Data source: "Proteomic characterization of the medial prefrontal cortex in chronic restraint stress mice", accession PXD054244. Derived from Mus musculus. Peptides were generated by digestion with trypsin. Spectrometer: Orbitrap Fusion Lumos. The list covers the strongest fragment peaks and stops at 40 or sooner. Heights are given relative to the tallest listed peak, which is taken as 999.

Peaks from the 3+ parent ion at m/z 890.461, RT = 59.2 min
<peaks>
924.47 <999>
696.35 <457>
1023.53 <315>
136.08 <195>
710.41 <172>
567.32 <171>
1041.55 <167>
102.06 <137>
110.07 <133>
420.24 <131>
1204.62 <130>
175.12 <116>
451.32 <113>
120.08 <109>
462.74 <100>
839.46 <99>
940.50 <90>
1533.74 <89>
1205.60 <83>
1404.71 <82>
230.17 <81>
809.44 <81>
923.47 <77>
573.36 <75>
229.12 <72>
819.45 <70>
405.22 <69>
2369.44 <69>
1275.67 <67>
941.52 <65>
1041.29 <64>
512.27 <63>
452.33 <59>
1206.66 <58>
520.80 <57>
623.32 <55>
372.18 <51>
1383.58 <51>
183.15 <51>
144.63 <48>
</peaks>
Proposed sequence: [+304.2071]-DFELDVLEEAYTTEHWLVR
Assignment confidence: high
PTMs: a TMTpro tag on the N-terminus; Formula: C116[13C]7H182N26[15N]2O38; Theoretical neutral mass: 2668.3345 Da; From protein: Dolichyl-diphosphooligosaccharide--protein glycosyltransferase subunit STT3A (Stt3a, P46978); Location: 672-690; Organism: Mus musculus
Annotation: {"imm. E": 102.06, "imm. H": 110.07, "imm. F": 120.08, "imm. Y": 136.08, "y(1)": 175.12, "LEE internal": 372.18, "b(1)": 420.24, "y(8)-H2O^2+": 512.27, "b(2)": 567.32, "y(4)": 573.36, "b(3)": 696.35, "y(5)": 710.41, "b(4)": 809.44, "y(6)": 839.46, "y(7)-NH3": 923.47, "b(5)": 924.47, "y(7)": 940.50, "b(6)": 1023.53, "y(8)": 1041.55, "y(9)": 1204.62, "y(11)": 1404.71, "y(12)": 1533.74}